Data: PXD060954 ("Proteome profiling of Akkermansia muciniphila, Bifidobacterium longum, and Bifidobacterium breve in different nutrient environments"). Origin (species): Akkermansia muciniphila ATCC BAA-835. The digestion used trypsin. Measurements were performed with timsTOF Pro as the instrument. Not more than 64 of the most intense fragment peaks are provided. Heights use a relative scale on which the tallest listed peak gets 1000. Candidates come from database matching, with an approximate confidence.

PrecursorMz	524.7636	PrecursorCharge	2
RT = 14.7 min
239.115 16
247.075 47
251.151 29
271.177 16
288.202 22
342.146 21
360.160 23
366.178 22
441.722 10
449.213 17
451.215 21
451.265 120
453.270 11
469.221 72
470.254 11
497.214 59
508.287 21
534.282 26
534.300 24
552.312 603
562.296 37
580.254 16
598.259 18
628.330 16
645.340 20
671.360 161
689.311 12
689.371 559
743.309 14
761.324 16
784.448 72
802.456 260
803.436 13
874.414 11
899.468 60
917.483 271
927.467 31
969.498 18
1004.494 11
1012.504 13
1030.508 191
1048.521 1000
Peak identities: 288.20 (y2), 451.27 (y3), 552.31 (y4), 689.37 (y5), 802.46 (y6), 917.48 (y7), 247.08 (b2), 360.16 (b3), 497.21 (b4), 598.26 (b5), 761.32 (b6), 874.41 (b7), 271.18 (y2-NH3), 534.30 (y4-H2O), 671.36 (y5-H2O), 784.45 (y6-H2O), 899.47 (y7-H2O), 342.15 (b3-H2O), 580.25 (b5-H2O), 743.31 (b6-H2O), 469.22 (a4), 1048.52 (precursor), 239.12 (internal HT), 251.15 (internal LH), 366.18 (internal DLH)
Rank 1: MDLHTYLR
Conf.: confident
Modifications: none
Molecular formula: C46H73N13O13S
Theoretical neutral mass: 1047.5172 Da
Error: -4.3 ppm
Intensity explained: 88%
Backbone bonds with an ion: 7 of 7
Organism: Akkermansia muciniphila
Observed mass: 1047.513 Da
Order not fixed by the main ion series: none